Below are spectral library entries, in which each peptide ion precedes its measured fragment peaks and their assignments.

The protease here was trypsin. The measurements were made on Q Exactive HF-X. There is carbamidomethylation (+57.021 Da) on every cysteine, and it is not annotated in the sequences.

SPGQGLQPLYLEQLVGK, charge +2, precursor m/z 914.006
101.071  220 = immonium Q; 120.081  130; 129.102  318 = y1-H2O; 136.075  218 = immonium Y; 147.112  153 = y1;
157.096  418 = a2; 175.118  114; 185.091  270 = b2; 186.123  110 = y2-H2O; 204.133  524 = y2;
209.782  434; 230.112  265 = internal EQ-CO; 242.112  189 = b3; 242.149  143 = internal LQ; 243.109  110 = internal GQG;
258.107  109 = internal EQ; 259.139  361; 283.138  338 = internal PGQ; 299.169  122 = internal QGL; 303.200  409 = y3;
342.176  143 = a4; 370.170  470 = b4; 371.085  139; 371.188  135 = internal LEQ; 374.207  122 = internal PLY;
392.155  219; 399.078  333; 410.164  168 = b5-NH3; 416.286  234 = y4; 425.244  145;
453.245  115 = internal PGQGL; 484.269  112; 485.238  109; 495.251  111; 512.281  222 = a6;
522.266  280 = b6-H2O; 523.254  170 = b6-NH3; 527.322  112; 534.257  130 = internal YLEQ; 540.275  156 = b6;
544.339  178 = y5; 557.299  324; 581.301  250 = internal PGQGLQ; 598.317  174; 616.330  172 = internal PLYLE;
650.318  174 = b7-H2O; 668.334  398 = b7; 673.387  191 = y6; 726.388  119; 744.388  380 = internal PLYLEQ;
786.458  164; 857.463  363; 858.483  189; 949.518  186; 956.529  167;
986.513  125; 1041.532  149 = b10; 1159.666  999 = y10; 1161.648  240; 1269.700  123;
1270.700  161 = y11-NH3; 1271.682  110; 1287.722  233 = y11; 1457.823  167 = y13
Assignment confidence: 0.99

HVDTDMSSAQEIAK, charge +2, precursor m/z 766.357
101.071  38 = immonium Q; 102.055  32 = immonium E; 110.071  729 = immonium H; 129.102  144 = y1-H2O; 130.086  81 = y1-NH3;
138.065  68; 147.112  152 = y1; 164.118  123; 192.113  44; 200.102  46 = internal AQ;
200.139  35 = y2-H2O; 209.139  999 = a2; 209.984  62; 218.149  250 = y2; 237.134  721 = b2;
258.108  74 = internal QE; 287.133  24 = internal SAQ; 329.144  39 = internal AQE; 331.233  115 = y3; 334.150  111 = b3-H2O;
352.161  133 = b3; 416.174  22 = internal SAQE; 419.162  62; 428.167  35 = b8-H2O^2; 453.208  28 = b4;
460.276  74 = y4; 463.687  98 = b9-H2O^2; 472.692  25 = b9^2; 503.209  23; 568.234  132 = b5;
571.309  26 = y5-NH3; 588.333  65 = y5; 601.240  46 = b11^2; 659.359  53 = y6; 690.236  31;
699.276  80 = b6; 708.245  31; 746.397  63 = y7; 748.331  30; 757.343  37 = prec-H2O^2;
786.303  58 = b7; 833.436  100 = y8; 836.309  22; 837.310  26; 855.328  84 = b8-H2O;
856.320  29; 873.337  58 = b8; 926.365  49 = b9-H2O; 944.377  75 = b9; 945.420  31;
964.469  107 = y9; 965.332  37; 1072.430  52 = b10; 1079.490  41 = y10; 1180.552  81 = y11;
1181.536  40; 1183.463  25 = b11-H2O; 1201.471  186 = b11; 1277.561  32 = y12-H2O; 1278.543  27 = y12-NH3;
1295.575  335 = y12; 1314.545  42 = b12; 1385.587  29 = b13; 1394.646  104 = y13
Assignment confidence: 0.99